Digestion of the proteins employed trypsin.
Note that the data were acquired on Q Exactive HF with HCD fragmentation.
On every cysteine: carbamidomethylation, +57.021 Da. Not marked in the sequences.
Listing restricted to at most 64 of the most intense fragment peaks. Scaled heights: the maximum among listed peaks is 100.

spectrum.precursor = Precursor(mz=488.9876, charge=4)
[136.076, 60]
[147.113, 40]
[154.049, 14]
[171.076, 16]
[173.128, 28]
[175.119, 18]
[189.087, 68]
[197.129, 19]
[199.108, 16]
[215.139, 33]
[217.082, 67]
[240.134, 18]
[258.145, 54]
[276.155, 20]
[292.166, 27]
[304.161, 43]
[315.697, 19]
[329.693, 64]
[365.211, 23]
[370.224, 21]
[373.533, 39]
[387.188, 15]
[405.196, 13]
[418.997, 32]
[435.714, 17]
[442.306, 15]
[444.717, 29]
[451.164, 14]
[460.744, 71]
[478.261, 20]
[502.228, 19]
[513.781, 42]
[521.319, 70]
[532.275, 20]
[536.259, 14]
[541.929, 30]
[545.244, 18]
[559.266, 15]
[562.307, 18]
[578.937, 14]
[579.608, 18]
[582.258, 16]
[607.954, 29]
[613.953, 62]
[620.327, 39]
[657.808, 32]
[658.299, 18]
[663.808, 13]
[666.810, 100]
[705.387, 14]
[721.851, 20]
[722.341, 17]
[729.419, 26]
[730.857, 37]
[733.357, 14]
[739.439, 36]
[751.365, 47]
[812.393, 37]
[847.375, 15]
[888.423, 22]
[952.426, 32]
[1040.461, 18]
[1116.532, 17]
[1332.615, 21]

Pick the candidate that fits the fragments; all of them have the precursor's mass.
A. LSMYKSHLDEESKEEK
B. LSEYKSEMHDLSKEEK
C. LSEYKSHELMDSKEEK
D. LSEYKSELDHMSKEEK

Answer: D

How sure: almost certain
What each peak is:
| m/z | ion |
|---|---|
| 147.113 | y1 +K |
| 276.155 | y2 +E |
| 405.196 | y3 +E |
| 620.327 | y5 +SK |
| 751.365 | y6 +M |
| 888.423 | y7 +H |
| 444.717 | y7++ |
| 502.228 | y8++ +D |
| 1116.532 | y9 +L |
| 1332.615 | y11 +SE |
| 666.810 | y11++ |
| 730.857 | y12++ +K |
| 812.393 | y13++ +Y |
| 541.929 | y13+++ |
| 613.953 | y15+++ +SE |
| 258.145 | y2-H2O |
| 387.188 | y3-H2O |
| 733.357 | y6-H2O |
| 435.714 | y7-H2O++ |
| 657.808 | y11-H2O++ |
| 721.851 | y12-H2O++ |
| 722.341 | y12-NH3++ |
| 658.299 | b11-H2O++ |
| 173.128 | a2 |
| 189.087 | int SE-CO |
| 217.082 | int SE |
| 292.166 | int YK |
| 136.076 | imm Y |